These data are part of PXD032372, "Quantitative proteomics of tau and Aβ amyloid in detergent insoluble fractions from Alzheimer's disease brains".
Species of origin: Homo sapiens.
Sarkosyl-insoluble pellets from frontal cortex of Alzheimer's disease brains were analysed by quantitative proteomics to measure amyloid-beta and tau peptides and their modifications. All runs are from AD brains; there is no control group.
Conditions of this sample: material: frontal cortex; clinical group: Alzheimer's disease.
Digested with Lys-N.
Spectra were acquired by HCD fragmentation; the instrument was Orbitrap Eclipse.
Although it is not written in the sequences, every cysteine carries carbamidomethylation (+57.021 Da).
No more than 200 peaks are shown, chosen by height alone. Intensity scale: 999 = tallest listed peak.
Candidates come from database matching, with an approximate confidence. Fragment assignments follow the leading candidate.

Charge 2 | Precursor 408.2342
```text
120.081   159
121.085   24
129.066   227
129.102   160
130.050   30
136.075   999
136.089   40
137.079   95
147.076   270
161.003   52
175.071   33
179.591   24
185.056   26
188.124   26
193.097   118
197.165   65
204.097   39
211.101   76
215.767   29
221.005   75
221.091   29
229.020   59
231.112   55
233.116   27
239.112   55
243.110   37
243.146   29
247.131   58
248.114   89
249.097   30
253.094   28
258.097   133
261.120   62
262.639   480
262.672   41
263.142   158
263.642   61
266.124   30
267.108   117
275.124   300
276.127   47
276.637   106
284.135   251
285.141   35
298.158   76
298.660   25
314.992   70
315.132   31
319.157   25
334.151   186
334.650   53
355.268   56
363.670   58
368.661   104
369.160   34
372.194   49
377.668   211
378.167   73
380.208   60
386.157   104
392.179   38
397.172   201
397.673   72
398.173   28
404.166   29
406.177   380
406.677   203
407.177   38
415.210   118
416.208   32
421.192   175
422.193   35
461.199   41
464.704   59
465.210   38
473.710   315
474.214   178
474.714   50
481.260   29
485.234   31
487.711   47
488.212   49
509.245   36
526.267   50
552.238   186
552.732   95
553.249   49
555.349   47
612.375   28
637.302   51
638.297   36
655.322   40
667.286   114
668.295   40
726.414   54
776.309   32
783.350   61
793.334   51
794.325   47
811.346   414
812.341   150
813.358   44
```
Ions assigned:
ion	m/z
y2 +GA	147.08
y3 +G	204.10
y4 +G	261.12
y6 +AE	461.20
b3 +KIL	355.27
b5 +AE	555.35
b6 +G	612.38
b8 +GG	726.41
y2-H2O	129.07
y4-H2O	243.11
Shortlist:
  KILAEGGGA: fairly confident, 90%
Calculated monoisotopic mass: 814.4549 Da | Explained intensity: 9% | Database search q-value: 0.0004 | Protein's organism: Homo sapiens | Observed mass: 814.454 Da | Stretches of unproven order: K1-L3, A4-E5